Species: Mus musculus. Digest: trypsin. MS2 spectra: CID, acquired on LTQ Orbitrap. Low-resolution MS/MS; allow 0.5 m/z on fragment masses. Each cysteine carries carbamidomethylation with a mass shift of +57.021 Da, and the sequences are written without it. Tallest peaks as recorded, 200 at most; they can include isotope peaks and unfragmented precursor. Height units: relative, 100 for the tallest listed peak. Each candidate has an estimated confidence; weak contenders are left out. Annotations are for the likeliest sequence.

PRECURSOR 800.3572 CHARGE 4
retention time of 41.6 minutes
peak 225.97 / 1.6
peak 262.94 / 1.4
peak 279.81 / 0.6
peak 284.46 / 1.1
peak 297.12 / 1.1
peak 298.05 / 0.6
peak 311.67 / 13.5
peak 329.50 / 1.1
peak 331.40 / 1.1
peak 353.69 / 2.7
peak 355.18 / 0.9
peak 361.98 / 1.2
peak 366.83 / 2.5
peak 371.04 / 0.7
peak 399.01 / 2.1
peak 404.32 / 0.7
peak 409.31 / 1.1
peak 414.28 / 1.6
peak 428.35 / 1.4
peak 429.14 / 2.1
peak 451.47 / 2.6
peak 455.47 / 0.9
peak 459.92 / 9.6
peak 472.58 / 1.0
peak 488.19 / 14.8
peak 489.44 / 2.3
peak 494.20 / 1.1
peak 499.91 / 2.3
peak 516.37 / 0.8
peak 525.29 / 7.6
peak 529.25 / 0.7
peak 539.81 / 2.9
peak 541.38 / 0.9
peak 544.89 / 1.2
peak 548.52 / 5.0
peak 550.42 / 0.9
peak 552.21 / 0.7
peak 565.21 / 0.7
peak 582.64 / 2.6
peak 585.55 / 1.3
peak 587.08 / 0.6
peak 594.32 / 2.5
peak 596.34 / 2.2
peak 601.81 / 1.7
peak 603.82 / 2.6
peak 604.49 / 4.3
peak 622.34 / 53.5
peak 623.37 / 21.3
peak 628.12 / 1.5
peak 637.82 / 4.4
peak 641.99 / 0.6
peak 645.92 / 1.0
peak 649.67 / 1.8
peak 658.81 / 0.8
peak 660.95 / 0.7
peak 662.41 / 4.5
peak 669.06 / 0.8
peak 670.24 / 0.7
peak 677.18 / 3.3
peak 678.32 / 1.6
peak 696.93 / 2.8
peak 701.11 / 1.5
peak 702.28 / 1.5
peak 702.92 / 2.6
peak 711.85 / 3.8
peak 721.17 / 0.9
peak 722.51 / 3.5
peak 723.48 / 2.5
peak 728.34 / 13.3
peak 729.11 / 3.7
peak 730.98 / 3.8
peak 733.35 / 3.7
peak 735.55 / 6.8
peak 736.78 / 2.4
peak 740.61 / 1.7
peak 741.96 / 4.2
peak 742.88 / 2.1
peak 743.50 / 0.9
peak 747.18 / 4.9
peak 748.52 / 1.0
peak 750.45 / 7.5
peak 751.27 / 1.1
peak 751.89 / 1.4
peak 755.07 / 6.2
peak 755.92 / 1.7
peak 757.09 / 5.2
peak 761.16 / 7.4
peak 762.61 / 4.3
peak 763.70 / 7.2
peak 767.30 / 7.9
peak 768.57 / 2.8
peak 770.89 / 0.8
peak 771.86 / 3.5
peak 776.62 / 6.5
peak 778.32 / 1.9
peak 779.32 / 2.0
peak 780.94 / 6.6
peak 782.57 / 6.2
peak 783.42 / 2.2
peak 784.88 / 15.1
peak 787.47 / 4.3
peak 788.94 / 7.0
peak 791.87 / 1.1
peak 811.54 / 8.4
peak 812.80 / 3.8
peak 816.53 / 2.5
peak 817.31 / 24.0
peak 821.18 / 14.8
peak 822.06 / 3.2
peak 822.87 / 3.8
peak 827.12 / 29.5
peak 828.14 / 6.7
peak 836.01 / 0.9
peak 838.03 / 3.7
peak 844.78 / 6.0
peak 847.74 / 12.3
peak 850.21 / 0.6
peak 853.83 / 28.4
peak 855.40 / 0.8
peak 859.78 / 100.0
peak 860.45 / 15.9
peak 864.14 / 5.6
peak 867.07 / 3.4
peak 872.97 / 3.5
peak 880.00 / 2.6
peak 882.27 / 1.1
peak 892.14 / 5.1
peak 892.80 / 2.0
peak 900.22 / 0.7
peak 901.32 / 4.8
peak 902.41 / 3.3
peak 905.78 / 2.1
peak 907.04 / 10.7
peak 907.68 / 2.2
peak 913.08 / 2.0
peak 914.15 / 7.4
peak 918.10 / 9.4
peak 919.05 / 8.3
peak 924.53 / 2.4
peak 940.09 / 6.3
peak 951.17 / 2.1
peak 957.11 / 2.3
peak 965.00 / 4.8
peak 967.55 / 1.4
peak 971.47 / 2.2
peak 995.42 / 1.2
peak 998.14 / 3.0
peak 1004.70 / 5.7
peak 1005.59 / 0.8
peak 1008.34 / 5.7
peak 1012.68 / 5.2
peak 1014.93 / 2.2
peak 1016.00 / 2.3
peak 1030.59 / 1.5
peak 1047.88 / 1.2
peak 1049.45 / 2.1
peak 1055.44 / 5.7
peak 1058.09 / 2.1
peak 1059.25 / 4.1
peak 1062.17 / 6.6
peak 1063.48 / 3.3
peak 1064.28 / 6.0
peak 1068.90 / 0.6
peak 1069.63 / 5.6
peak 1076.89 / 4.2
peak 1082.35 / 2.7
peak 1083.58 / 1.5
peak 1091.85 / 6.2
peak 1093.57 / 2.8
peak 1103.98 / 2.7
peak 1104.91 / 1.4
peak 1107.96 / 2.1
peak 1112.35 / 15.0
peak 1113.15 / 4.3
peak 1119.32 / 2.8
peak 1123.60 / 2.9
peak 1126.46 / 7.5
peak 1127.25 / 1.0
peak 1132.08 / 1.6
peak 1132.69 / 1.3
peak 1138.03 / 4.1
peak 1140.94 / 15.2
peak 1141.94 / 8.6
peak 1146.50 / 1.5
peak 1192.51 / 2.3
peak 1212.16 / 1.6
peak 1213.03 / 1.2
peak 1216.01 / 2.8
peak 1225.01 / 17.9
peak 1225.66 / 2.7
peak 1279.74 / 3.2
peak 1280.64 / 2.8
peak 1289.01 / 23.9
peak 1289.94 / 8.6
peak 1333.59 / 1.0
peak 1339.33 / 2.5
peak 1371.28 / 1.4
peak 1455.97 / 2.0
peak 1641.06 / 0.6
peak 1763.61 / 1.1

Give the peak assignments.
mz,ion
622.34,y6
311.67,y6++
821.18,y8 +AQ
918.10,y9 +P
459.92,y9++
488.19,y10++ +G
1112.35,b18++
1140.94,b19++ +G
1225.01,b21++ +PA
1289.01,b22++ +Q
859.78,b22+++
1064.28,y20-H3PO4++
1012.68,b17-H3PO4++
1063.48,b18-H3PO4++
1091.85,b19-H3PO4++
728.34,b19-H3PO4+++
827.12,b22-H3PO4+++ or b7-NH3
907.04,y17-H2O++ or y17-NH3++
623.37,y6 M+1
822.06,y8 M+1

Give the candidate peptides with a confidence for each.
1. MGRFPVREDLS[Phospho]DVT[Phospho]DEDTGPAQPPPPSK | highly likely

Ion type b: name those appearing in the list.
b18, b19, b21 and b22.